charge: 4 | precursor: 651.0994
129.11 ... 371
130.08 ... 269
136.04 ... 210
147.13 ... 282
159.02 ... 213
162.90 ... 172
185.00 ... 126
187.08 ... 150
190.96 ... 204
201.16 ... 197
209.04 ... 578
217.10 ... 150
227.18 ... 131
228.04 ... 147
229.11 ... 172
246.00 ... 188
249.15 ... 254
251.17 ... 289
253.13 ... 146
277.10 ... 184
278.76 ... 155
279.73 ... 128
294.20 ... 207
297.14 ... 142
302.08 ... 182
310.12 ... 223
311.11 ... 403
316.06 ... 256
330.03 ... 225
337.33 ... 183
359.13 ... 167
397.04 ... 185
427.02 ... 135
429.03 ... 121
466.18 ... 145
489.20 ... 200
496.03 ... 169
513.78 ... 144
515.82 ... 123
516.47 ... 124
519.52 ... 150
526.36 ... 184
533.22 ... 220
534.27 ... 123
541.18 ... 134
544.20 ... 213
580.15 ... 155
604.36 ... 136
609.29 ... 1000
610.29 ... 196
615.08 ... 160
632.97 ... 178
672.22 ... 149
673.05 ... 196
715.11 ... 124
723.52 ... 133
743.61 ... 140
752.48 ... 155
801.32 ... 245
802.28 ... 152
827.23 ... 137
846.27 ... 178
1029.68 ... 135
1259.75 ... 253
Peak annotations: 129.11 -> y1-H2O, 147.13 -> y1, 228.04 -> y2-H2O, 229.11 -> y2-NH3, 246.00 -> y2, 310.12 -> b3, 337.33 -> b6 2+, 359.13 -> y7 2+, 397.04 -> b4, 489.20 -> y5, 544.20 -> b5, 604.36 -> y6, 672.22 -> b12 2+, 673.05 -> b6, 801.32 -> b7, 802.28 -> b7 M+1, 1029.68 -> y10 or y19 2+, 1259.75 -> y12
Putative peptide: TAHSFEQVLTDITEAIKLDSGVVK, confident, 99%
Modified residues: none | Elemental formula: C115H189N29O39 | Calculated mass: 2600.3697 Da | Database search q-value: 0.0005 | Protein: Serine/threonine-protein kinase DCLK2 (Dclk2, Q5MPA9) | Taxon: Rattus norvegicus

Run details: Species: Rattus norvegicus. Sample conditions: material: cortical neuron lysate; time: 7 days in vitro; extract: GST-14-3-3 epsilon pull-down. Digested with trypsin. Spectrometer: Orbitrap Fusion. Fragment m/z values are accurate only to about 0.5.